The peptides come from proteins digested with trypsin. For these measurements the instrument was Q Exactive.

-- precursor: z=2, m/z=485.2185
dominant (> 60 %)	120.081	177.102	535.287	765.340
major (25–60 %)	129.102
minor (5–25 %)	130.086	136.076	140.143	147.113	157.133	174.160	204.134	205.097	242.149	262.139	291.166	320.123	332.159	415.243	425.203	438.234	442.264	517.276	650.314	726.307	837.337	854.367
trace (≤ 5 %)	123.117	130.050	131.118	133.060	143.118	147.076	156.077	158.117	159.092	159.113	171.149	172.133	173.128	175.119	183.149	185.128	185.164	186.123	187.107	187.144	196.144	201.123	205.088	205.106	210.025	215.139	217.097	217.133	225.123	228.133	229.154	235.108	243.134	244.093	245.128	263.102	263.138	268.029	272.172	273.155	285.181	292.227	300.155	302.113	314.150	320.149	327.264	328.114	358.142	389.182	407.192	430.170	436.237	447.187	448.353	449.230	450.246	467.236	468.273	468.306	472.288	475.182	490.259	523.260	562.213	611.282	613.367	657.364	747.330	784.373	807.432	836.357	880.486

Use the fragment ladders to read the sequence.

A neutral mass of 968.422 Da follows from the precursor at m/z 485.2185 with charge 2+.

From a start of water plus a proton (19.018), the y ions read from the C-terminal end:
y1 147.113: +128.095 = K
y2 204.134: +57.021 = G
y3 291.166: +87.032 = S
y4 438.234: +147.068 = F
y5 535.287: +97.053 = P
y6 650.314: +115.027 = D
y7 765.340: +115.026 = D
Last y -> MH+ (whole peptide): 204.09 = tentatively F + G, order unknown

Starting from a proton (1.007), the b series reads from the N-terminus:
b2 205.097: +204.090 = tentatively F + G, order unknown
b3 320.123: +115.026 = D

The steps fix <gap 204.090>DDPFSGK, where a mass stands for residues that they leave open.

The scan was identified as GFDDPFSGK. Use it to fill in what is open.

204.090: GF, 204.090 by calculation
Peptide mass: 968.424 Da (calculated).

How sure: 99%
Peak annotations:
147.113: y1
204.134: y2
291.166: y3
438.234: y4
535.287: y5
650.314: y6
765.340: y7
205.097: b2
320.123: b3
129.102: y1-H2O
130.086: y1-NH3
186.123: y2-H2O
187.107: y2-NH3
273.155: y3-H2O
517.276: y5-H2O
747.330: y7-H2O
302.113: b3-H2O
177.102: a2
217.097: int FS-H2O
217.133: int PF-CO
235.108: int FS
245.128: int PF
263.102: int FD
314.150: int PFS-H2O
328.114: int DDP
332.159: int PFS
389.182: int PFSG
447.187: int DPFS
475.182: int FDDP
120.081: F immonium